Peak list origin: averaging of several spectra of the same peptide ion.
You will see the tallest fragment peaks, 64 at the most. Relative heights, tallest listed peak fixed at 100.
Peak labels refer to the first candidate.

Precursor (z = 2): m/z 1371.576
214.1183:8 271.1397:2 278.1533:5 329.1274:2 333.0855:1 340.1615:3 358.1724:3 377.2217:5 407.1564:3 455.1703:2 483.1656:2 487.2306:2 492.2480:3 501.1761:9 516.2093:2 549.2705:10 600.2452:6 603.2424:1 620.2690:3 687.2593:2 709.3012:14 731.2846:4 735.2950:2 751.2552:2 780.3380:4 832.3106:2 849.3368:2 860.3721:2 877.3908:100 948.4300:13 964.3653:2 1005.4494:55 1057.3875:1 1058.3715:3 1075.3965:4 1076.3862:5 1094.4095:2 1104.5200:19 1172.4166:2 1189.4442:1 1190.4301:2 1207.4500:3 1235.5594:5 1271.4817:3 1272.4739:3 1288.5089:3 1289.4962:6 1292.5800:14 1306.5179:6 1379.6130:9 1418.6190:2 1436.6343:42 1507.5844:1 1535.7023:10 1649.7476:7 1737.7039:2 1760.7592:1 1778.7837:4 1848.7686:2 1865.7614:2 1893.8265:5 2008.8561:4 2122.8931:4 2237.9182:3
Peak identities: 877.3908: y8, 1005.4494: y10, 1436.6343: y15, 1104.5200: y11, 709.3012: y6, 1292.5800: y13, 948.4300: y9, 549.2705: y5, 1535.7023: y16, 501.1761: internal PAC(+57.02)GD, 1379.6130: y14, 214.1183: b2, 1649.7476: y17, 1306.5179: b12, 1289.4962: b12-NH3, 600.2452: internal PAC(+57.02)GDV, 278.1533: y2, 1893.8265: y19, 1235.5594: y12, 1076.3862: b10-NH3, 377.2217: y3, 2122.8931: y21, 1778.7837: y18, 780.3380: y7, 1075.3965: b10-H2O, 407.1564: internal GSFD, 2237.9182: y22, 620.2690: b6, 358.1724: b4, 1288.5089: b12-H2O, 340.1615: b4-H2O, 1207.4500: b11, 492.2480: y4, 860.3721: y8-NH3, 964.3653: b9, 1190.4301: b11-NH3, 271.1397: b3, 1418.6190: y15-H2O, 487.2306: b5-H2O, 735.2950: b7, 832.3106: b8-NH3, 1865.7614: b19, 849.3368: b8, 1737.7039: b17, 329.1274: internal PAC(+57.02), 603.2424: b6-NH3, 1507.5844: b15, 333.0855: internal C(+57.02)GD, 1189.4442: b11-H2O
Top hit: NVGSFDN(+0.98)NDENVGSGMVGAPAC(+57.02)GDVMK (weak); or NVGSFDNN(+0.98)DENVGSGMVGAPAC(+57.02)GDVMK (weak)
These differ only in where the modification sits.
Protein match: Iron-sulfur cluster assembly scaffold protein IscU (iscU, P0ACD4)
Location: 16-42
Taxon: Escherichia coli

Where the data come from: The sample analysed here came from Escherichia coli. These are HCD spectra.